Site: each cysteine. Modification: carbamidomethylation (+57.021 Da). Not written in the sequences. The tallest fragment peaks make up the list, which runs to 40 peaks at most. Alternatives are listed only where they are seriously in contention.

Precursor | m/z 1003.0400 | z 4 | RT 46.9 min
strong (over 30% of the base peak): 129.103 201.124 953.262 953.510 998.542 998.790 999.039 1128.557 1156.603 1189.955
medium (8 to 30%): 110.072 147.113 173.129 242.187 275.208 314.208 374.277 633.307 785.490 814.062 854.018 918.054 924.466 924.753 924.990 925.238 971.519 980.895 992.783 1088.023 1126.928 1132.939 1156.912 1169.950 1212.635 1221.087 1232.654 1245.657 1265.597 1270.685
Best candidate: SLLKTASLSGRTKLLHQTGLSLYSTSHGFYEEEVKK 0.90
Modified residues: none; Molecular formula: C179H290N48O56; Mass error: -0.3 ppm; Bond coverage: 12 of 35; Protein match: Ethylmalonyl-CoA decarboxylase (ECHDC1, Q9NTX5); Position in protein: 10-45; Precursor neutral mass: 4008.131 Da
Fragment assignments: 999.039 -> p-NH3++++ isotope, 998.790 -> p-NH3++++, 129.103 -> y1-H2O+, 1128.557 -> y9+, 201.124 -> b2+, 1189.955 -> y32+++, 998.542 -> p-H2O++++, 275.208 -> y2+, 1212.635 -> b33+++, 173.129 -> a2+, 854.018 -> b16++, 918.054 -> b17++, 1245.657 -> b34+++, 633.307 -> y10++, 1232.654 -> y33+++, 242.187 -> int. LK, 1088.023 -> y19++, 147.113 -> y1+, 785.490 -> b15++, 374.277 -> y3+, 110.072 -> immonium H, 924.466 -> y7+, 314.208 -> b3+, 814.062 -> y21+++

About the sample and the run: Source species: Homo sapiens. Cleavage enzyme: trypsin. Dissociation method: HCD.